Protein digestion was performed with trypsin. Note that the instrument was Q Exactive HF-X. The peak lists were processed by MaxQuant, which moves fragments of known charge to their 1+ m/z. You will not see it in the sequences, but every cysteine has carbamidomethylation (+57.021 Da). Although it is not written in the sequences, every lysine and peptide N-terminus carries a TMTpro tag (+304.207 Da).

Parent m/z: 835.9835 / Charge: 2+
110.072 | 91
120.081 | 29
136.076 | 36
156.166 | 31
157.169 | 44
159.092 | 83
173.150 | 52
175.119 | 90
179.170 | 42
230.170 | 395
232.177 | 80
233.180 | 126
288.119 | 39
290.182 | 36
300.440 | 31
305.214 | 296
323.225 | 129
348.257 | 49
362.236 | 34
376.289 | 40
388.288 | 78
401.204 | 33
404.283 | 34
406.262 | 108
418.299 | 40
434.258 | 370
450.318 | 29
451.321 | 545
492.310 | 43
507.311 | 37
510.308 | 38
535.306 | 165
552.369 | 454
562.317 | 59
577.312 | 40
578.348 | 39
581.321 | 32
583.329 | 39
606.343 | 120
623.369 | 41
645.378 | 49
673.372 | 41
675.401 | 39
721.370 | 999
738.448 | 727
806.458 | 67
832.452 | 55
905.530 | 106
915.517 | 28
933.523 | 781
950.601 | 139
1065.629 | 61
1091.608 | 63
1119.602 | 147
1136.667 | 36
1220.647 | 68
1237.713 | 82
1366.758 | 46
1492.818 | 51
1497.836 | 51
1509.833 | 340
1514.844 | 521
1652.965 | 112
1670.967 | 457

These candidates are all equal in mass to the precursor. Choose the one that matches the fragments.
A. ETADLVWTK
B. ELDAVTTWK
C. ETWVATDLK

It's A: ETADLVWTK.

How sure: firm
Peak identities:
m/z 159.09: imm W
m/z 288.12: int. TAD
m/z 305.21: intact tag
m/z 401.20: int. TADL
m/z 406.26: a1
m/z 434.26: b1
m/z 451.32: y1
m/z 507.31: a2
m/z 535.31: b2
m/z 552.37: y2
m/z 578.35: a3
m/z 606.34: b3
m/z 721.37: b4
m/z 738.45: y3
m/z 905.53: a6
m/z 915.52: b6-H2O
m/z 933.52: b6
m/z 950.60: y5
m/z 1065.63: y6
m/z 1091.61: a7
m/z 1119.60: b7
m/z 1136.67: y7
m/z 1220.65: b8
m/z 1237.71: y8
m/z 1670.97: precursor